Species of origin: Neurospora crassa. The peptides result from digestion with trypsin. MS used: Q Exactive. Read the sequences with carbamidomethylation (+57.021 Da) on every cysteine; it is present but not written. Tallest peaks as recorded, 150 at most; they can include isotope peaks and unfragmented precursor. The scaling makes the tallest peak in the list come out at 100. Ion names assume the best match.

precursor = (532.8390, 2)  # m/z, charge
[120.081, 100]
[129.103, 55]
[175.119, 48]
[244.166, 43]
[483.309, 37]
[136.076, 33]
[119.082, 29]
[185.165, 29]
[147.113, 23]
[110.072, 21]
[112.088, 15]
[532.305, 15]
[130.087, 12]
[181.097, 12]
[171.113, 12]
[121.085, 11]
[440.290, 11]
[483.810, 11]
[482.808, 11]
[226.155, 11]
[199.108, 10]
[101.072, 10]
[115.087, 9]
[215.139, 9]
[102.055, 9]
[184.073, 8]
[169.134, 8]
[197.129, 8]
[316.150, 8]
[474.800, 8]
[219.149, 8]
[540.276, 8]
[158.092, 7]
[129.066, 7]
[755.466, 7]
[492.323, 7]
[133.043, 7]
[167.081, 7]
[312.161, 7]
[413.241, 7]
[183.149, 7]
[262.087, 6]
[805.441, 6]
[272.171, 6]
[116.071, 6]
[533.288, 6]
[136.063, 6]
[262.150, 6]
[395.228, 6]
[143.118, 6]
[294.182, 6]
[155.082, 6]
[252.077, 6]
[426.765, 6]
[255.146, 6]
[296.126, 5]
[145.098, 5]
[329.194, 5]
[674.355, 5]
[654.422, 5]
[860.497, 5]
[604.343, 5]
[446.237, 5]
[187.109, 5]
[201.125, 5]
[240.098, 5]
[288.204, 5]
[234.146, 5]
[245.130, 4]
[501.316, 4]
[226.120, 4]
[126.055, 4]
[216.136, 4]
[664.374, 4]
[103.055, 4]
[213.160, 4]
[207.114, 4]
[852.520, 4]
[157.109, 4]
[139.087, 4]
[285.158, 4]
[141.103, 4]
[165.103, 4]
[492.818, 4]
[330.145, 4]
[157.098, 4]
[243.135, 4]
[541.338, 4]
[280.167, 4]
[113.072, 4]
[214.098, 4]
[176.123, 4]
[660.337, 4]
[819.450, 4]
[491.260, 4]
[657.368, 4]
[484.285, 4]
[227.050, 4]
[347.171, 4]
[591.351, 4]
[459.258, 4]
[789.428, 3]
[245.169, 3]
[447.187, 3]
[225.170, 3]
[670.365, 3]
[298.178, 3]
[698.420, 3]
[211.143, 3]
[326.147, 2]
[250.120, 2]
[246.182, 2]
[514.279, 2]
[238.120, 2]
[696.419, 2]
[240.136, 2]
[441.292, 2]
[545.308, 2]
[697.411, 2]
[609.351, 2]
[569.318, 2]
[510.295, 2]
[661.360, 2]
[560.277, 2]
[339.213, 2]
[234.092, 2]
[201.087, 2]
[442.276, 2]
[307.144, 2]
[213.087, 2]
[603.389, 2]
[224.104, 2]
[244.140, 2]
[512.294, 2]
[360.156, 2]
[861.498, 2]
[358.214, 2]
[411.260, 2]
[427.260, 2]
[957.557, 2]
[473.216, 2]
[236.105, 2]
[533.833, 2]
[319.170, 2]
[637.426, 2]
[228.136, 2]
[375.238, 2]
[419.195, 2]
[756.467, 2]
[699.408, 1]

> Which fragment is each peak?
y1+ +K 147.113 | y2+ +P 244.166 | y4+ +PV 440.290 | y5+ +T 541.338 | y6+ +L 654.422 | y7+ +T 755.466 | y8+ +P 852.520 | y8++ 426.765 | y9++ +I 483.309 | b2+ +VI 213.160 | b4+ +PT 411.260 | y1-H2O+ 129.103 | y1-NH3+ 130.087 | y2-H2O+ 226.155 | y9-NH3++ 474.800 | a2+ 185.165 | int. TPV-H2O 280.167 | int. PVP 294.182 | int. TPV 298.178 | int. TPVP 395.228 | int. PTLT 413.241 | int. PTLTP 510.295 | y2+ 13C 245.169 | y4+ 13C 441.292 | y9++ 13C 483.810 | y7+ 13C 756.467

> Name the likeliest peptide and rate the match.
VIPTLTPVPK (confidence 99%)